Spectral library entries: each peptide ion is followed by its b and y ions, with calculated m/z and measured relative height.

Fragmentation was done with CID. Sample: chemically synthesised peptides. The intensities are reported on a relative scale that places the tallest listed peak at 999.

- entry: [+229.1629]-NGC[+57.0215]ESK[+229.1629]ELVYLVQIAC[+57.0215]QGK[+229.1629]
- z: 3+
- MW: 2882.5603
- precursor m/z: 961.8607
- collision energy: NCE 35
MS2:
344.213 [12] (b1+)
361.197 [12] (y4++)
376.276 [219] (y1+)
396.715 [12] (y5++)
433.297 [134] (y2+)
517.287 [37] (y7++)
561.265 [146] (b3+)
567.802 [24] (b6++)
632.324 [146] (b7++)
688.866 [158] (b8++)
690.308 [110] (b4+)
704.895 [61] (y10++)
721.386 [353] (y4+)
738.400 [585] (b9++)
754.429 [73] (y11++)
777.340 [49] (b5+)
792.424 [597] (y5+)
810.971 [73] (y12++)
819.932 [378] (b10++)
875.492 [73] (y13++)
876.474 [987] (b11++)
905.508 [329] (y6+)
926.008 [999] (b12++)
990.037 [840] (b13++)
1033.566 [280] (y7+)
1046.579 [475] (b14++)
1054.121 [37] (y14++)
1082.098 [329] (b15++)
1097.637 [85] (y15++)
1132.635 [207] (y8+)
1134.598 [122] (b6+)
1162.113 [122] (b16++)
1226.142 [73] (b17++)
1242.174 [24] (y17++)
1245.719 [61] (y9+)
1254.653 [61] (b18++)
1263.640 [61] (b7+)
1270.684 [24] (y18++)
1376.724 [12] (b8+)
1408.782 [85] (y10+)
1475.793 [49] (b9+)
1507.850 [12] (y11+)
1620.934 [12] (y12+)
1749.977 [37] (y13+)
1751.940 [24] (b11+)

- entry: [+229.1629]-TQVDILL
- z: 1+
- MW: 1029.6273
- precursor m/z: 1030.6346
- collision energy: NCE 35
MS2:
331.218 [20] (b1+)
459.276 [80] (b2+)
558.345 [100] (b3+)
572.365 [40] (y5+)
673.372 [879] (b4+)
786.456 [919] (b5+)
899.540 [999] (b6+)

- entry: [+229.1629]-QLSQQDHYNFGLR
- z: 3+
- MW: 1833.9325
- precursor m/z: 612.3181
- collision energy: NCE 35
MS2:
175.119 [20] (y1+)
288.203 [20] (y2+)
345.224 [81] (y3+)
358.229 [172] (b1+)
385.203 [20] (y6++)
453.733 [757] (y7++)
471.313 [242] (b2+)
492.293 [202] (y4+)
511.246 [293] (y8++)
533.778 [787] (b7++)
558.345 [282] (b3+)
575.275 [121] (y9++)
615.309 [50] (b8++)
639.305 [40] (y10++)
672.331 [383] (b9++)
682.821 [61] (y11++)
686.403 [262] (b4+)
739.363 [141] (y12++)
745.865 [141] (b10++)
769.399 [999] (y6+)
774.376 [454] (b11++)
814.462 [202] (b5+)
830.918 [182] (b12++)
906.458 [272] (y7+)
929.489 [706] (b6+)
1021.485 [172] (y8+)
1066.548 [30] (b7+)
1149.544 [50] (y9+)

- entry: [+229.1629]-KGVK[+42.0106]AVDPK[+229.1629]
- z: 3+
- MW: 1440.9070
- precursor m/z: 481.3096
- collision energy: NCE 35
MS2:
237.168 [160] (y2++)
294.681 [40] (y3++)
342.734 [260] (b4++)
344.216 [40] (y4++)
358.265 [20] (b1+)
376.276 [160] (y1+)
378.252 [579] (b5++)
379.734 [60] (y5++)
415.287 [30] (b2+)
427.787 [999] (b6++)
464.787 [90] (y6++)
473.328 [949] (y2+)
514.355 [90] (b3+)
533.827 [10] (b8++)
588.355 [509] (y3+)
684.461 [90] (b4+)
687.424 [130] (y4+)
755.498 [60] (b5+)
758.461 [90] (y5+)
854.566 [10] (b6+)
969.593 [30] (b7+)

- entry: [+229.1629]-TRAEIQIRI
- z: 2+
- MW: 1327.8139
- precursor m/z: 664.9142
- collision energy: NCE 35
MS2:
464.774 [118] (b6++)
487.319 [59] (b2+)
521.316 [118] (b7++)
529.346 [118] (y4+)
558.356 [59] (b3+)
599.367 [999] (b8++)
642.430 [823] (y5+)
687.399 [235] (b4+)
842.509 [118] (y7+)
928.541 [59] (b6+)
1041.625 [59] (b7+)

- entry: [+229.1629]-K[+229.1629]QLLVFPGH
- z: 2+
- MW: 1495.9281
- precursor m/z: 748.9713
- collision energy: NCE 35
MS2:
213.098 [10] (y2+)
310.151 [370] (y3+)
457.219 [240] (y4+)
471.331 [160] (b4++)
520.865 [430] (b5++)
556.288 [30] (y5+)
587.428 [40] (b1+)
594.399 [809] (b6++)
642.926 [70] (b7++)
669.372 [40] (y6+)
671.437 [330] (b8++)
715.487 [40] (b2+)
782.456 [10] (y7+)
828.571 [70] (b3+)
941.655 [210] (b4+)
1040.723 [619] (b5+)
1187.792 [999] (b6+)
1341.866 [100] (b8+)

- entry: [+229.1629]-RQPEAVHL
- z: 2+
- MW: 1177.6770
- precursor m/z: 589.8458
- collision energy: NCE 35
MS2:
269.161 [140] (y2+)
368.229 [20] (y3+)
370.716 [40] (b4++)
386.271 [40] (b1+)
406.235 [50] (b5++)
439.266 [50] (y4+)
455.769 [120] (b6++)
514.330 [40] (b2+)
524.298 [999] (b7++)
568.309 [50] (y5+)
665.362 [50] (y6+)
740.425 [90] (b4+)
811.462 [60] (b5+)
910.531 [330] (b6+)

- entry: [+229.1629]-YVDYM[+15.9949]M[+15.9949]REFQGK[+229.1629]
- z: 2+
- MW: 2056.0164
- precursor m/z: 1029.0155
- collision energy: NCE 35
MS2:
376.276 [59] (y1+)
393.234 [118] (b1+)
433.297 [137] (y2+)
492.302 [98] (b2+)
561.356 [78] (y3+)
607.329 [999] (b3+)
708.424 [196] (y4+)
725.855 [901] (y9++)
770.392 [59] (b4+)
783.368 [39] (y10++)
812.870 [20] (b10++)
832.902 [20] (y11++)
837.467 [118] (y5+)
841.381 [39] (b11++)
917.428 [98] (b5+)
993.568 [98] (y6+)
1140.603 [39] (y7+)
1220.564 [39] (b7+)
1287.639 [39] (y8+)
1349.607 [78] (b8+)
1450.702 [548] (y9+)
1496.675 [39] (b9+)
1565.729 [78] (y10+)
1624.734 [39] (b10+)
1664.797 [39] (y11+)
1681.755 [39] (b11+)

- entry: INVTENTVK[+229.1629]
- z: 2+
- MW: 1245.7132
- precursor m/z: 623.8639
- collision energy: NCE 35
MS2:
228.134 [170] (b2+)
327.203 [120] (b3+)
345.721 [20] (y4++)
376.276 [999] (y1+)
410.242 [60] (y5++)
428.250 [100] (b4+)
460.766 [20] (y6++)
475.344 [609] (y2+)
510.300 [170] (y7++)
557.293 [150] (b5+)
567.322 [60] (y8++)
576.392 [270] (y3+)
671.336 [90] (b6+)
690.435 [529] (y4+)
772.384 [160] (b7+)
819.477 [280] (y5+)
871.452 [210] (b8+)
920.525 [420] (y6+)
1019.593 [100] (y7+)

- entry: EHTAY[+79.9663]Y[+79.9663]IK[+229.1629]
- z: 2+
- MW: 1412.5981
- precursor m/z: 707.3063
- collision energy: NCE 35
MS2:
267.109 [200] (b2+)
368.156 [70] (b3+)
376.276 [999] (y1+)
439.194 [40] (b4+)
463.130 [10] (b6++)
488.213 [50] (y4++)
489.360 [290] (y2+)
519.672 [20] (b7++)
523.732 [20] (y5++)
574.256 [400] (y6++)
642.785 [519] (y7++)
682.223 [60] (b5+)
732.389 [480] (y3+)
925.253 [60] (b6+)
975.419 [619] (y4+)
1038.337 [180] (b7+)
1046.456 [709] (y5+)
1147.504 [799] (y6+)

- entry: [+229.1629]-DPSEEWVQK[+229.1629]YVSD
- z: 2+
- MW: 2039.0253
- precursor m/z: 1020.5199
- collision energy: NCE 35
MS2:
345.197 [270] (b1+)
442.250 [20] (b2+)
529.282 [30] (b3+)
627.340 [20] (y8++)
658.325 [130] (b4+)
691.861 [40] (y9++)
756.383 [80] (y10++)
779.419 [509] (b9++)
787.367 [220] (b5+)
799.899 [70] (y11++)
840.466 [250] (y5+)
848.425 [150] (y12++)
860.951 [999] (b10++)
910.485 [709] (b11++)
954.001 [380] (b12++)
968.525 [260] (y6+)
973.446 [200] (b6+)
1067.593 [170] (y7+)
1072.515 [160] (b7+)
1200.573 [130] (b8+)
1253.673 [200] (y8+)
1382.715 [110] (y9+)
1511.758 [20] (y10+)
1557.831 [10] (b9+)
1598.790 [30] (y11+)
1695.843 [370] (y12+)

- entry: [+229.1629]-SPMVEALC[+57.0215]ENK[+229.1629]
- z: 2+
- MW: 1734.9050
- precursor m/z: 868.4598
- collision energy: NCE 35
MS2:
317.202 [310] (b1+)
376.276 [180] (y1+)
490.319 [290] (y2+)
545.295 [210] (b3+)
546.781 [70] (y7++)
596.316 [10] (y8++)
619.361 [180] (y3+)
644.364 [270] (b4+)
710.362 [200] (y10++)
773.406 [599] (b5+)
779.392 [649] (y4+)
844.444 [300] (b6+)
892.476 [320] (y5+)
957.528 [320] (b7+)
963.513 [609] (y6+)
1092.556 [549] (y7+)
1117.558 [110] (b8+)
1191.624 [220] (y8+)
1246.601 [210] (b9+)
1322.665 [50] (y9+)
1360.644 [130] (b10+)
1419.717 [999] (y10+)

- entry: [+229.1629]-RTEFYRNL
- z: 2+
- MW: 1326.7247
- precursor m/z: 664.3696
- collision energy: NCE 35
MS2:
386.271 [97] (b1+)
487.319 [24] (b2+)
541.801 [560] (b6++)
565.309 [24] (y4+)
598.822 [999] (b7++)
616.362 [244] (b3+)
712.378 [268] (y5+)
841.420 [49] (y6+)
926.493 [49] (b5+)
942.468 [171] (y7+)